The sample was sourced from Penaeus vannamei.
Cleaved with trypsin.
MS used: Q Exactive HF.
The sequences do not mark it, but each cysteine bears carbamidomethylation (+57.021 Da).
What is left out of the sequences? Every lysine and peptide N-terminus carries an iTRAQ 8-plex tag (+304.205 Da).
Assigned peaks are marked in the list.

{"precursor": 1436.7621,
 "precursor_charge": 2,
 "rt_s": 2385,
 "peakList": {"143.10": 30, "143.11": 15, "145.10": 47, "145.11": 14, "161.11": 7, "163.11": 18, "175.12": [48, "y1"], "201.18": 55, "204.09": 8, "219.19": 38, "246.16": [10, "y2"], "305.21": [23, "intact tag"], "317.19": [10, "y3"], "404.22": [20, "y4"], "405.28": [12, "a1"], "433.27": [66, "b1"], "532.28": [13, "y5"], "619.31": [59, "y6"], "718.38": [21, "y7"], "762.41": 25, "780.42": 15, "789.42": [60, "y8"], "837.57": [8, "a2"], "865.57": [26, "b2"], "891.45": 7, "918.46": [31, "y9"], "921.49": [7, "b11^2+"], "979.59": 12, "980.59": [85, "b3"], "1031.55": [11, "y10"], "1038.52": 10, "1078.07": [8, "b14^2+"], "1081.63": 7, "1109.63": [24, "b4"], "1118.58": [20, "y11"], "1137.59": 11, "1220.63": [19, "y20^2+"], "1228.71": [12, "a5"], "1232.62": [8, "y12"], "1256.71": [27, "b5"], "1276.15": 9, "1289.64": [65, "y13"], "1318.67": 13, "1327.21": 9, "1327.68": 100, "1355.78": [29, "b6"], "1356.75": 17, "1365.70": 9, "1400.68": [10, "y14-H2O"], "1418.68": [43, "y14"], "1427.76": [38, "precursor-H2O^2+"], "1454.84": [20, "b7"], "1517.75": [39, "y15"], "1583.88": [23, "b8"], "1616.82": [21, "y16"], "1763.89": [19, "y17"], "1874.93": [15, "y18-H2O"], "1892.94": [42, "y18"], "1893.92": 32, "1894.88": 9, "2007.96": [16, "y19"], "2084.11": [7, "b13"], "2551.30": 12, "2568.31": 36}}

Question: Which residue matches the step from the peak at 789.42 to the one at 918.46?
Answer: The separation is 129.04, consistent with glutamate (E) at residue mass 129.04.

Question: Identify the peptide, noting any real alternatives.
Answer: QKDEFVVEGNSIEAVSQSAAR
Est. probability: 0.99

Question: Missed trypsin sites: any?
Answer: Yes, 1: after K2.